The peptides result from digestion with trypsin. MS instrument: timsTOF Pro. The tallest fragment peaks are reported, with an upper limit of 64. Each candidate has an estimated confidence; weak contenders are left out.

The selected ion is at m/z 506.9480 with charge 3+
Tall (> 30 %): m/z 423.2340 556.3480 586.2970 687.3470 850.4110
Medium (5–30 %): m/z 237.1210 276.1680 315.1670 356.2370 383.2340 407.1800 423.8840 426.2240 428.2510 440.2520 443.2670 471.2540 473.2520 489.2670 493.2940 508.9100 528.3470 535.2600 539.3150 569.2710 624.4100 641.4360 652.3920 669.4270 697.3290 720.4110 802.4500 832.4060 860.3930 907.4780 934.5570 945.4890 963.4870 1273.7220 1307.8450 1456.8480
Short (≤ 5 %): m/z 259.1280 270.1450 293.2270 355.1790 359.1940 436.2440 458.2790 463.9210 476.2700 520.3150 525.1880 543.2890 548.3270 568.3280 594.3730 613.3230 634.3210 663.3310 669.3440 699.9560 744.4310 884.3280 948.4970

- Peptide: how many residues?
  Its length is 12 residues.

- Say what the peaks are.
  276.17: y2, 315.17: TNV internal, 423.23: y3, 428.25: TNVI internal, 440.25: b4-NH3, 473.25: y7-H2O++, 528.35: a5, 539.32: b5-NH3, 556.35: b5, 569.27: y4-NH3, 586.30: y4, 613.32: b10-H2O++, 641.44: a6, 652.39: b6-NH3, 669.34: y5-H2O, 669.43: b6, 687.35: y5, 832.41: y6-H2O, 850.41: y6, 945.49: y7-H2O, 963.49: y7

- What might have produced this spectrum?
  LKTNVIYTYFTR
Probability correct: 99%

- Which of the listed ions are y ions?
  y2, y3, y4, y5, y6 and y7.